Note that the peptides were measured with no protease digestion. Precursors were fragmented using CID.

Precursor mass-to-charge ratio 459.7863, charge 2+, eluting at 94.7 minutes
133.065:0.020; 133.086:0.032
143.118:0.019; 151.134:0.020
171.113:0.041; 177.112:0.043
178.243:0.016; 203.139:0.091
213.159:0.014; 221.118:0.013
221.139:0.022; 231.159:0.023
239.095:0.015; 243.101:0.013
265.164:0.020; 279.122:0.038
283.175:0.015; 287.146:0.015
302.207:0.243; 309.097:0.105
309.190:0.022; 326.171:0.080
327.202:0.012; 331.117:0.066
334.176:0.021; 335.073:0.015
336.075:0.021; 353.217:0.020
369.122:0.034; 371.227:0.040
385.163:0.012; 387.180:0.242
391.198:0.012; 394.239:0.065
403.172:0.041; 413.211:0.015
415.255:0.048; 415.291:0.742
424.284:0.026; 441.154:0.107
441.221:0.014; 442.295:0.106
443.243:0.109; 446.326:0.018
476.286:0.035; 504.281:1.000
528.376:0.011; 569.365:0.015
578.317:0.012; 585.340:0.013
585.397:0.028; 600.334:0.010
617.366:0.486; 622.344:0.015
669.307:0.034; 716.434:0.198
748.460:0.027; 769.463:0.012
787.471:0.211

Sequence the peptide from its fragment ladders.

Since the precursor at m/z 459.7863 has charge 2+, its neutral mass is 917.558 Da.

y ions in order from the C-terminus, measured from water plus a proton (19.018):
y2 203.139: +184.121 = a gap (could be A + L/I, in either order)
y3 302.207: +99.068 = V
y4 415.291: +113.084 = L/I
y5 528.376: +113.085 = L/I
y6 585.397: +57.021 = G
y7 748.460: +163.063 = Y
Last y ion to MH+: 170.11 = a gap (could be A + V, or G + L/I, in either order)

b-ion series, N-terminus onward, starting at 1.007 (a proton):
b2 171.113: +170.106 = a gap (could be A + V, or G + L/I, in either order)
b3 334.176: +163.063 = Y
b4 391.198: +57.022 = G
b5 504.281: +113.083 = L/I
b6 617.366: +113.085 = L/I
b7 716.434: +99.068 = V
b8 787.471: +71.037 = A
MH+ - H2O - last b ion: 113.08 = L/I

The steps fix <170.106>YGLLVAL, where a mass stands for residues that they leave open. L = Leu or Ile.

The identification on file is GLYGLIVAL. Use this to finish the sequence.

170.106 = GL (calculated 170.106)
Whole peptide: calculated 917.559 Da, measured 917.558.

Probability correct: 99%
Labelled peaks: 143.118 (a2), 171.113 (b2), 203.139 (y2), 213.159 (int(IV)), 302.207 (y3), 334.176 (b3), 391.198 (b4), 415.291 (y4), 476.286 (a5), 504.281 (b5), 528.376 (y5), 585.397 (y6), 617.366 (b6), 716.434 (b7), 748.460 (y7), 769.463 (b8-18), 787.471 (b8)